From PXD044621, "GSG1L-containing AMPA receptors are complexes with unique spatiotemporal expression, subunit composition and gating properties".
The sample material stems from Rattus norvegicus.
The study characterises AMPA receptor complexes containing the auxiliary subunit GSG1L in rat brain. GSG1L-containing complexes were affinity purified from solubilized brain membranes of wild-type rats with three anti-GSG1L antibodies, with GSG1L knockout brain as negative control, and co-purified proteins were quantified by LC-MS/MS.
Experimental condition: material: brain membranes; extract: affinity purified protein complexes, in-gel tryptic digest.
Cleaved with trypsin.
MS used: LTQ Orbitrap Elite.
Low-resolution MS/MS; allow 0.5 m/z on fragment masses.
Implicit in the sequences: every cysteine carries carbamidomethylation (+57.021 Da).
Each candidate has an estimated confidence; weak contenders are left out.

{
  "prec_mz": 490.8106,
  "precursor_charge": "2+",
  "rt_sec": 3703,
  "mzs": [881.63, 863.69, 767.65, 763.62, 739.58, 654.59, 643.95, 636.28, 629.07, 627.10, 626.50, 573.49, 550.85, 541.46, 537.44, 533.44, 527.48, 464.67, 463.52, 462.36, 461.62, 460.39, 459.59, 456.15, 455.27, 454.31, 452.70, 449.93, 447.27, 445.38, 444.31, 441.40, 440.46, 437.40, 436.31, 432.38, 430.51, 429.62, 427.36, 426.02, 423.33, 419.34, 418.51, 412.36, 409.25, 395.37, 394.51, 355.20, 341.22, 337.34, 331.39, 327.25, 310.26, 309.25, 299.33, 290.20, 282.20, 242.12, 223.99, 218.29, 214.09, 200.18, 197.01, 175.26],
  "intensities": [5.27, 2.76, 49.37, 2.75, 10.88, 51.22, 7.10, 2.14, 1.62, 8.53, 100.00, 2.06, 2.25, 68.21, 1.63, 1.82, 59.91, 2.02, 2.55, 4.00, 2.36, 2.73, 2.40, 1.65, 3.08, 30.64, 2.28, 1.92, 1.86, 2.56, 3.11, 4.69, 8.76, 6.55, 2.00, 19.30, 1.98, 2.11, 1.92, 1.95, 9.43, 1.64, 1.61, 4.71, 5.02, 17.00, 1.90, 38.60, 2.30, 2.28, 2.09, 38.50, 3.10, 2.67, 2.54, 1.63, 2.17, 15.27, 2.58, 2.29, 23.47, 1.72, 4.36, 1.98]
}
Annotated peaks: nothing assigned
Candidate peptides: none found